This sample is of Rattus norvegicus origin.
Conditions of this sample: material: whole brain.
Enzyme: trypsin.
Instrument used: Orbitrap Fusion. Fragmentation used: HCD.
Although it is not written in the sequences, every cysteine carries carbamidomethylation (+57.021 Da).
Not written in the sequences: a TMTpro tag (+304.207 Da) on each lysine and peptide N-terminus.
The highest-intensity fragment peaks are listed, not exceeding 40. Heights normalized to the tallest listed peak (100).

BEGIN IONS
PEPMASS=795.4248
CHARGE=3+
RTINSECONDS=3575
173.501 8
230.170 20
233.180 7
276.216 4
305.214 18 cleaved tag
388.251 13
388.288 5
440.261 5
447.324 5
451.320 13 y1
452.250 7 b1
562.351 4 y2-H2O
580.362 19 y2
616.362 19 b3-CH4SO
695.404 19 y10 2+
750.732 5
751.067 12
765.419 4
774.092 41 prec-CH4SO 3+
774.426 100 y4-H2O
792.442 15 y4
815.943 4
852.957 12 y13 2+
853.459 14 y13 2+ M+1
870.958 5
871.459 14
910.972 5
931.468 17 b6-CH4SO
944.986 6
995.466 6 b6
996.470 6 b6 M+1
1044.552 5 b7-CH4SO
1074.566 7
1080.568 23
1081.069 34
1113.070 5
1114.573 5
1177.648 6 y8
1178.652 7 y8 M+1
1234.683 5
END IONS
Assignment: M[+15.9949]LDAEDIVGTARPDEK
Conf.: 0.90
Modifications: oxidation on M1 | Chemical formula: C89[13C]14H172N22[15N]4O35S | Theoretical neutral mass: 2383.2550 Da | Intensity explained: 62% | Backbone bonds with an ion: 7 of 15 | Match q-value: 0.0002 | Neutral mass: 2383.253 Da | Residues the ladder does not order: L2-D3, A4-D6, I7-V8, G9-R12, P13-D14